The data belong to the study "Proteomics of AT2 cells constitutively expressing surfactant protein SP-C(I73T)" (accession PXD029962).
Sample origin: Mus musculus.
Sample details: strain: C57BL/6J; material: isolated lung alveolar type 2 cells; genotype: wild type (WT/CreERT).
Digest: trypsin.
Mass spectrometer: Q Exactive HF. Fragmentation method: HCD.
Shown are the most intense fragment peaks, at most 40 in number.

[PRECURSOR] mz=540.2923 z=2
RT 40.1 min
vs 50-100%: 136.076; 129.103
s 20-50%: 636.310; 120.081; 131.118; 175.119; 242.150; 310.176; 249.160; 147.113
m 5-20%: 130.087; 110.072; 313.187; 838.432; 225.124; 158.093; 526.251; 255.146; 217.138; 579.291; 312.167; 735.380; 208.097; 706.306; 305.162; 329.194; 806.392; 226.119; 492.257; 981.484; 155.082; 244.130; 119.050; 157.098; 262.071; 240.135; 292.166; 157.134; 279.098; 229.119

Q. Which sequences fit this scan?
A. LQALQTDYK (very high, 99%)

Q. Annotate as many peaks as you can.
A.
* 136.076 = Y immonium
* 129.103 = y1-H2O
* 242.150 = b2
* 310.176 = y2
* 147.113 = y1
* 130.087 = y1-NH3
* 313.187 = b3
* 838.432 = y7
* 225.124 = b2-NH3
* 526.251 = y4
* 292.166 = y2-H2O
* 279.098 = DY internal

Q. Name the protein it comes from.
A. FYVE and coiled-coil domain-containing protein 1 (Fyco1, Q8VDC1), residues 603 to 611.

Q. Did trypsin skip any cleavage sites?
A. There are none.